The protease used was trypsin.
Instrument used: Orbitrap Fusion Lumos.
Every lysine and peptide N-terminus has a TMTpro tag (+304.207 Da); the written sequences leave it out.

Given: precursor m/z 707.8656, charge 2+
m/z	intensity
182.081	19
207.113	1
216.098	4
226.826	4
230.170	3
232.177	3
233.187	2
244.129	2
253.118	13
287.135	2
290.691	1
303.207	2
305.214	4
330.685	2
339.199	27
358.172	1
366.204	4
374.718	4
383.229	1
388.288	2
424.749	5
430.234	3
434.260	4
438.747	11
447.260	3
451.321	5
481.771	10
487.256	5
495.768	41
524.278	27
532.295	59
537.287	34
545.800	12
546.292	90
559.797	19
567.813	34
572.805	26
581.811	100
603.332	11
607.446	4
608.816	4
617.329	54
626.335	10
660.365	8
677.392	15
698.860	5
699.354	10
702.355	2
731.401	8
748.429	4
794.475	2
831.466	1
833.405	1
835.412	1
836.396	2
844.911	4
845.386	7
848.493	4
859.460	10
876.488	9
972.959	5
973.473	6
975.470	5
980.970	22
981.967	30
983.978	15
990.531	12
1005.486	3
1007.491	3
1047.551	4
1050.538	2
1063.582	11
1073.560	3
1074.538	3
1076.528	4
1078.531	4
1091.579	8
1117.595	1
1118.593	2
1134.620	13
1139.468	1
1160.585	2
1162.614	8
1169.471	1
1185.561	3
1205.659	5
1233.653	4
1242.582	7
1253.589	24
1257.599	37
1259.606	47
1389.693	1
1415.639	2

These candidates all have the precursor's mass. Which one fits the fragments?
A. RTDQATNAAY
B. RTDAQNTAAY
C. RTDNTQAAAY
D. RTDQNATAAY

Answer: B
The number of matched b and y ions is 11 for A, 14 for B, 9 for C and 11 for D.

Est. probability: 99%
Fragment annotation:
182.081  y1
216.098  int(NT)
244.129  int(TAA)
253.118  y2
287.135  int(NTA)
305.214  intact tag
358.172  int(NTAA)
430.234  b5-NH3^2+
438.747  b5^2+
487.256  b6-NH3^2+
495.768  b6^2+
537.287  b7-H2O^2+
546.292  b7^2+
572.805  b8-H2O^2+
581.811  b8^2+
608.816  b9-NH3^2+
617.329  b9^2+
660.365  b3-NH3
677.392  b3
698.860  precursor-H2O^2+
699.354  precursor-NH3^2+
731.401  b4-NH3
748.429  b4
848.493  a5
859.460  b5-NH3
876.488  b5
990.531  b6
1063.582  a7
1073.560  b7-H2O
1091.579  b7
1134.620  a8
1162.614  b8
1205.659  a9
1233.653  b9